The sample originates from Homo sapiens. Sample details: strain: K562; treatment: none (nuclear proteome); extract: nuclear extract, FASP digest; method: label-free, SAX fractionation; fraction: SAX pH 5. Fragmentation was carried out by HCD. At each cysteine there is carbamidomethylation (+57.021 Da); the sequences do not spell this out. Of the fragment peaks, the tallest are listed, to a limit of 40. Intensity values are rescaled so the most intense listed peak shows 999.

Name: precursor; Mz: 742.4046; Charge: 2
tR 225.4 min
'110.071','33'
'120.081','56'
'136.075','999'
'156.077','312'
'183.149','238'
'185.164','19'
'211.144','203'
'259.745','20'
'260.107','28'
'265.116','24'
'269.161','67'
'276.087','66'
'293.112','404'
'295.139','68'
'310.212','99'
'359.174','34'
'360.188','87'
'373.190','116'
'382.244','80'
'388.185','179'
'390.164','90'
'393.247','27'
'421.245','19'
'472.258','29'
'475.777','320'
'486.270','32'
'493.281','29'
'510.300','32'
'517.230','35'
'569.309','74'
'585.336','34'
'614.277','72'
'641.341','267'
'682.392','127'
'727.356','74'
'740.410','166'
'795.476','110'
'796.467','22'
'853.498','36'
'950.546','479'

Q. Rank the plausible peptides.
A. QLYEPLVMQLIH
Reliability: 99%

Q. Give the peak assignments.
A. [(110.071, "H immonium"), (136.075, "Y immonium"), (156.077, "y1"), (183.149, "PL-CO internal"), (211.144, "PL internal"), (260.107, "MQ internal"), (265.116, "YE-CO internal"), (269.161, "y2"), (293.112, "YE internal"), (310.212, "PLV internal"), (359.174, "VMQ internal"), (373.190, "MQL internal"), (382.244, "y3"), (388.185, "b3-NH3"), (390.164, "YEP internal"), (472.258, "LVMQ internal"), (475.777, "y8^2"), (486.270, "MQLI internal"), (493.281, "y4-NH3"), (510.300, "y4"), (517.230, "b4-NH3"), (569.309, "PLVMQ internal"), (614.277, "b5-NH3"), (641.341, "y5"), (682.392, "PLVMQL internal"), (740.410, "y6"), (853.498, "y7"), (950.546, "y8")]

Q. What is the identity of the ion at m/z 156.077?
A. The ion at m/z 156.077 is y1, corresponding to the last residue (H), charge 1+.